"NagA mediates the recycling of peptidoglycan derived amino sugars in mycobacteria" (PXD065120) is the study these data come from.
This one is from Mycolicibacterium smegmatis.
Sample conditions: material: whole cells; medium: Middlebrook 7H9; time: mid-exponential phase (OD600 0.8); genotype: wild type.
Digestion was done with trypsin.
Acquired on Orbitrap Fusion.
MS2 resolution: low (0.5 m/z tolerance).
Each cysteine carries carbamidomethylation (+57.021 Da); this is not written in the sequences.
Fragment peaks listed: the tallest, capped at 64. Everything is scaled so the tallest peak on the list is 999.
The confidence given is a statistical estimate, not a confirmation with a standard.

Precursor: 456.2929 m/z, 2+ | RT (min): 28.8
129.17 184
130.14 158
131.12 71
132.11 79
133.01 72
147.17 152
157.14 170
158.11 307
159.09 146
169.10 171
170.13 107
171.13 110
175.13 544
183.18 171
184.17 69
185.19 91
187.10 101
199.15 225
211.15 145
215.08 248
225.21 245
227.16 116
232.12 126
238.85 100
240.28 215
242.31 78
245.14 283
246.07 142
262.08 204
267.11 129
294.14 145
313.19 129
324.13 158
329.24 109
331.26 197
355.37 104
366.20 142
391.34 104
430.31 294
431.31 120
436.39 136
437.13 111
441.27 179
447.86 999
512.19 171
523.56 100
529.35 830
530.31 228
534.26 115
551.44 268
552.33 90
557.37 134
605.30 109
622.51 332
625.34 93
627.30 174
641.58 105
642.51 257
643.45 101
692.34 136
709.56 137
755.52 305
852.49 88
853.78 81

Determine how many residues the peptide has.
8 amino acid residues.

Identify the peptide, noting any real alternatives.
{"RLLPAVSR": 0.99}

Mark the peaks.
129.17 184 a1
130.14 158 unassigned
131.12 71 unassigned
132.11 79 unassigned
133.01 72 unassigned
147.17 152 unassigned
157.14 170 y1-H2O
158.11 307 y1-NH3
159.09 146 unassigned
169.10 171 unassigned
170.13 107 unassigned
171.13 110 unassigned
175.13 544 y1
183.18 171 unassigned
184.17 69 unassigned
185.19 91 unassigned
187.10 101 unassigned
199.15 225 unassigned
211.15 145 unassigned
215.08 248 unassigned
225.21 245 unassigned
227.16 116 unassigned
232.12 126 unassigned
238.85 100 unassigned
240.28 215 unassigned
242.31 78 a2
245.14 283 y2-NH3
246.07 142 unassigned
262.08 204 y2
267.11 129 unassigned
294.14 145 unassigned
313.19 129 unassigned
324.13 158 unassigned
329.24 109 unassigned
331.26 197 unassigned
355.37 104 a3
366.20 142 b3-NH3
391.34 104 unassigned
430.31 294 unassigned
431.31 120 unassigned
436.39 136 unassigned
437.13 111 unassigned
441.27 179 unassigned
447.86 999 unassigned
512.19 171 unassigned
523.56 100 unassigned
529.35 830 y5
530.31 228 y5 isotope
534.26 115 unassigned
551.44 268 b5
552.33 90 b5 isotope
557.37 134 unassigned
605.30 109 unassigned
622.51 332 a6
625.34 93 unassigned
627.30 174 unassigned
641.58 105 unassigned
642.51 257 y6
643.45 101 y6 isotope
692.34 136 unassigned
709.56 137 unassigned
755.52 305 y7
852.49 88 unassigned
853.78 81 unassigned

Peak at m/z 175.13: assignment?
The peak at m/z 175.13 belongs to y1, i.e. the last residue (R), charge 1+.

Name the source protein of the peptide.
Orotidine 5'-phosphate decarboxylase (pyrF, O08323), residues 242 to 249.